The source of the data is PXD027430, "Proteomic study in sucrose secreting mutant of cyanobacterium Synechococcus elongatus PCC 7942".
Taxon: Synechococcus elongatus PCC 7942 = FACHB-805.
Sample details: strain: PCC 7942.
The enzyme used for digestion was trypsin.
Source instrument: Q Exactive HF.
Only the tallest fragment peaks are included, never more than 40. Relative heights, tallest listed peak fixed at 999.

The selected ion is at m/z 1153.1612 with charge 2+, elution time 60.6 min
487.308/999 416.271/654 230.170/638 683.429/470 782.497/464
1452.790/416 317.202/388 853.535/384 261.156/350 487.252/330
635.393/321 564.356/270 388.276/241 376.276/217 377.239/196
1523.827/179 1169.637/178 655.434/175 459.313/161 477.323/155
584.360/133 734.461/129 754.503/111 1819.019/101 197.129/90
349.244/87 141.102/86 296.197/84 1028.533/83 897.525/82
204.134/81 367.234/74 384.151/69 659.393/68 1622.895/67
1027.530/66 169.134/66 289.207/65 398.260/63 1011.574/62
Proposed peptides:
* [TMT6plex]-SVAPVVAPSVGTNYVASTK[TMT6plex] 99%
Molecular formula: C98[13C]8H175N23[15N]2O31
Calculated monoisotopic mass: 2304.3095 Da
Precursor mass error: -0.7 ppm
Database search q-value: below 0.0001
Stretches of unproven order: P8-V10, G11-T12
Labelled peaks:
487.308/999 [b3] 416.271/654 [b2] 230.170/638 [intact tag] 683.429/470 [b5] 782.497/464 [b6]
1452.790/416 [y12] 317.202/388 [b1] 853.535/384 [b7] 261.156/350 [?] 487.252/330 [?]
635.393/321 [y4] 564.356/270 [y3] 388.276/241 [a2] 376.276/217 [y1] 377.239/196 [?]
1523.827/179 [y13] 1169.637/178 [y9] 655.434/175 [a5] 459.313/161 [a3] 477.323/155 [y2]
584.360/133 [b4] 734.461/129 [y5] 754.503/111 [a6] 1819.019/101 [y16] 197.129/90 [internal-PV]
349.244/87 [?] 141.102/86 [?] 296.197/84 [internal-PVV] 1028.533/83 [?] 897.525/82 [y6]
204.134/81 [?] 367.234/74 [internal-VAPV] 384.151/69 [?] 659.393/68 [?] 1622.895/67 [y14]
1027.530/66 [?] 169.134/66 [internal-PV-CO] 289.207/65 [a1] 398.260/63 [b2-H2O] 1011.574/62 [y7]